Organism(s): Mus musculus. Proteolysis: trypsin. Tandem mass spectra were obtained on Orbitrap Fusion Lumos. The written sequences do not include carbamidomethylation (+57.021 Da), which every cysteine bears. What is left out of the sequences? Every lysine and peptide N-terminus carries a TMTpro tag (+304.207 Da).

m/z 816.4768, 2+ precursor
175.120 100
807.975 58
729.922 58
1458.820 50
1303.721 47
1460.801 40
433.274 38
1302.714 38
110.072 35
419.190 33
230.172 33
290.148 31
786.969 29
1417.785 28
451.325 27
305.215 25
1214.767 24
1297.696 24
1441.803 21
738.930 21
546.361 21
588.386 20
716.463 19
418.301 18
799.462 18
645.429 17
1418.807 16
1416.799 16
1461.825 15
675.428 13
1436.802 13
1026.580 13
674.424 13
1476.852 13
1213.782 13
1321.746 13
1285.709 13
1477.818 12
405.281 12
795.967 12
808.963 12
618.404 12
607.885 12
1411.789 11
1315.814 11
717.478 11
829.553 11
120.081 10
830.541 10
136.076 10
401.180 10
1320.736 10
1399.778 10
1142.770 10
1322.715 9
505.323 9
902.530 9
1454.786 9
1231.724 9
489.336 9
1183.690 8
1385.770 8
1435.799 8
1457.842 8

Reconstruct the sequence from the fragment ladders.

Charge 2+ and m/z 816.4768 put the neutral mass of the precursor at 1630.939 Da.

y ladder as read from the C-terminus, with water plus a proton (19.018) as the base:
y1 175.120: +156.102 = R
y2 290.148: +115.028 = D
y3 419.190: +129.042 = E
End of the y ladder to MH+: 1212.76 = an open gap

b series from the N-terminal end, starting value H+ (1.007):
b1 433.274: +432.267 = Q with the terminal +304.21
b2 546.361: +113.087 = L/I
b3 645.429: +99.068 = V
b4 716.463: +71.034 = A
b5 829.553: +113.090 = L/I
b? 1213.782: +384.229 = an open gap
b? 1457.842: +244.060 = a mass that would fit D + E
From the end of the b ladder to the whole peptide (MH+, less water): 156.09 = R

Together the steps give QLVAL(384.229 Da)EDR, with each open stretch written as its mass. Mass does not tell L from I, so L stands for either.

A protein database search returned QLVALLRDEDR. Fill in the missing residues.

Gap 384.229 -> LRD (384.212)
The whole peptide comes to 1630.933 Da, against 1630.939 measured.

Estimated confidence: 99%
Marked peaks: 175.120 [y1], 290.148 [y2], 305.215 [intact tag], 401.180 [y3-H2O], 405.281 [a1], 419.190 [y3], 433.274 [b1], 546.361 [b2], 645.429 [b3], 716.463 [b4], 807.975 [parent-NH3++], 829.553 [b5], 1213.782 [b8], 1457.842 [b10]